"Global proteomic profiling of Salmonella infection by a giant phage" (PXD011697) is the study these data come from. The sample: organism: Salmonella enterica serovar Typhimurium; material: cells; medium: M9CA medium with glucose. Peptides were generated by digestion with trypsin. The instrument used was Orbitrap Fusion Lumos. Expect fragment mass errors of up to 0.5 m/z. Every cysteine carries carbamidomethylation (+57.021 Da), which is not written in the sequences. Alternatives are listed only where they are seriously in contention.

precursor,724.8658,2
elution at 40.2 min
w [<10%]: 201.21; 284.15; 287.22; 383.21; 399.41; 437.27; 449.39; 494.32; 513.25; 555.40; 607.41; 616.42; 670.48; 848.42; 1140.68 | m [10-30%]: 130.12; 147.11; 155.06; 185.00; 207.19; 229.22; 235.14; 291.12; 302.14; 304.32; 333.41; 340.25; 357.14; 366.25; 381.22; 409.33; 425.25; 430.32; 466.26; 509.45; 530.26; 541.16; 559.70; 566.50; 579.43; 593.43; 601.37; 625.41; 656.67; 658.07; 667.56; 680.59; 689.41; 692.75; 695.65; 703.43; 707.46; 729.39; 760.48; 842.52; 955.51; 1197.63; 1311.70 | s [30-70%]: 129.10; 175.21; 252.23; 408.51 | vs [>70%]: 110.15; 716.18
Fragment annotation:
716.18 → precursor-H2O^2
175.21 → y1
252.23 → b2
729.39 → y6
1197.63 → y11
530.26 → y4
235.14 → b2-NH3
304.32 → y2
601.37 → y5
842.52 → y7
466.26 → a5
955.51 → y8
703.43 → b7-NH3
291.12 → b3-H2O
656.67 → y12^2
1311.70 → y12
366.25 → b4
848.42 → b8
1140.68 → y10
494.32 → b5
287.22 → y2-NH3
513.25 → y4-NH3
607.41 → b6
Top hit: HNGGQLIQAPEER
How sure: 0.99
Close rivals: none
Modifications: none
Formula: C60H97N21O21
Share of listed intensity explained: 42%
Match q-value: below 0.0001
Residues whose order the peaks leave open: P10-E11